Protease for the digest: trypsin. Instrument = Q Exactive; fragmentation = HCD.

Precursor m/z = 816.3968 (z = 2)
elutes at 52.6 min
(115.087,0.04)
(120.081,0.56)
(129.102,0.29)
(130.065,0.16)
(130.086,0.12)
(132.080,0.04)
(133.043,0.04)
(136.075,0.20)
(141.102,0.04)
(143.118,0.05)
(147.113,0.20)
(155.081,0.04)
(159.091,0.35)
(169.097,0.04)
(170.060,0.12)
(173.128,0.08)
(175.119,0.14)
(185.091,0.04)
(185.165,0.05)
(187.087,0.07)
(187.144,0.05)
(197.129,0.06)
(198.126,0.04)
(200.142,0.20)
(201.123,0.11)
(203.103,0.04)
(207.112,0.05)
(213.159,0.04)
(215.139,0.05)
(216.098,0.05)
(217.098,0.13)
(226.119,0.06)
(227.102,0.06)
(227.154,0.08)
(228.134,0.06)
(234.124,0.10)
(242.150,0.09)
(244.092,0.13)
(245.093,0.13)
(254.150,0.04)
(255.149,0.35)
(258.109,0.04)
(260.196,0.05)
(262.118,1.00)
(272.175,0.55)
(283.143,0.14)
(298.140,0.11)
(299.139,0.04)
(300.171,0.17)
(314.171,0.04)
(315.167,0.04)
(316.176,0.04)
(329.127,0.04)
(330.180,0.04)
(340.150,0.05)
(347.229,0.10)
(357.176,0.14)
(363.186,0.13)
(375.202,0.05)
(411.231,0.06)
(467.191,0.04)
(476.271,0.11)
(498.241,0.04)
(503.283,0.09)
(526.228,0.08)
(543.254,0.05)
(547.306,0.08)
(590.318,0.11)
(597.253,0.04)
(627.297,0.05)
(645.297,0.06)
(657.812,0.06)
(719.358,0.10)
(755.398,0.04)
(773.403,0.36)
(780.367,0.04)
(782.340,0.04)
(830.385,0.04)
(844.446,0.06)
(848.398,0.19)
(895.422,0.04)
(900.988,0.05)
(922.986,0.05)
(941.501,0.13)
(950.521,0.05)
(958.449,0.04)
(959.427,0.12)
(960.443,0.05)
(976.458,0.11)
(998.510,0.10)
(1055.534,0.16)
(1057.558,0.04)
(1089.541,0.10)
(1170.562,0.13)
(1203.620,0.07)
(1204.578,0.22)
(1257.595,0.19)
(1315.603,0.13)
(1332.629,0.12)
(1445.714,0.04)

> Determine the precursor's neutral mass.
1630.779 Da. Working: subtract the proton mass 1.00728 from the m/z, then multiply by 2.

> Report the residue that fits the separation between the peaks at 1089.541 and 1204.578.
With a residue mass of 115.027, aspartate (D) matches the gap of 115.037.

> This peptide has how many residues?
Residues: 13.

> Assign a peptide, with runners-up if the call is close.
WLQDLQEENESLK
Probability correct: 99%

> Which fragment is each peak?
129.102  y1-H2O+
130.086  y1-NH3+
147.113  y1+
159.091  immonium W
260.196  y2+
272.175  a2+
300.171  b2+
347.229  y3+
357.176  internal LQD
476.271  y4+
526.228  b4-NH3+
543.254  b4+
590.318  y5+
657.812  y11-H2O++
719.358  y6+
830.385  y7-H2O+
848.398  y7+
958.449  y8-H2O+
959.427  y8-NH3+
976.458  y8+
1089.541  y9+
1204.578  y10+
1315.603  y11-NH3+
1332.629  y11+
1445.714  y12+

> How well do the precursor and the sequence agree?
Compared with the calculated m/z (816.3992), the error amounts to -3.0 ppm.

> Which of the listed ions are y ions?
y1, y2, y3, y4, y5, y6, y7, y8, y9, y10, y11 and y12.

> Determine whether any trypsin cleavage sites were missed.
Zero missed sites.

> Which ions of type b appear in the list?
b2 and b4.